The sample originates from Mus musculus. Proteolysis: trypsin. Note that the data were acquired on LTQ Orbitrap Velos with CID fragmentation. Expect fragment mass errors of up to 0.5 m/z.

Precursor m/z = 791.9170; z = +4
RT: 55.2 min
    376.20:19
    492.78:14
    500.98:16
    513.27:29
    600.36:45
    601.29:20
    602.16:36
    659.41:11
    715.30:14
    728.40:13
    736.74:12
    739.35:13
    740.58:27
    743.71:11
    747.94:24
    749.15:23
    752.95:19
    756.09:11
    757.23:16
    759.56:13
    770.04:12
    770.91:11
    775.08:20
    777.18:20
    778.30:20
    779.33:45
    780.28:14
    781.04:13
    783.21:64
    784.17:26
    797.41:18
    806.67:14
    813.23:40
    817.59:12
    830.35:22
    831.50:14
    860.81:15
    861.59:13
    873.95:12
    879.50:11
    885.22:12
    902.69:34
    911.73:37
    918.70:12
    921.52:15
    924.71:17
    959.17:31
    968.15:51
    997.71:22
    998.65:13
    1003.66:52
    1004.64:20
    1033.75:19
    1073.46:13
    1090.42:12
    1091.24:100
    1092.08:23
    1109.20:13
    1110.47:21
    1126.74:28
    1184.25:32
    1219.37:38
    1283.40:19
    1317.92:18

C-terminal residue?
Lysine (K)

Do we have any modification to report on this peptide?
Yes, as follows: N-ethylmaleimide on C1, a TMT 6/10/11-plex tag on K2, a TMT 6/10/11-plex tag on K6 and a TMT 6/10/11-plex tag on K20.

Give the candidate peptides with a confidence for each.
C(+125.05)K(+229.16)EDEK(+229.16)YLQTIMDANAQSHK(+229.16)
Certainty: very strong, 99%

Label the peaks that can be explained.
y1: 376.20
y2: 513.27
y3: 600.36
y4: 728.40
y7 2+: 492.78
y16 3+: 779.33
y17 3+: 817.59
b3: 715.30
b4: 830.35
b7 2+: 740.58
b10 2+: 911.73
b11 2+: 968.15
b12 2+: 1033.75
b13 2+: 1091.24
b14 2+: 1126.74
b16 2+: 1219.37
b17 2+: 1283.40
b10-H2O 2+: 902.69
b16 3+ or b4-NH3: 813.23
b11-H2O 2+ or b5: 959.17
y3 13C: 601.29
b4 13C: 831.50

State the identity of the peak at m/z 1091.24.
The peak at m/z 1091.24 is b13 2+: the first 13 residues (CKEDEKYLQTIMD), charge 2+.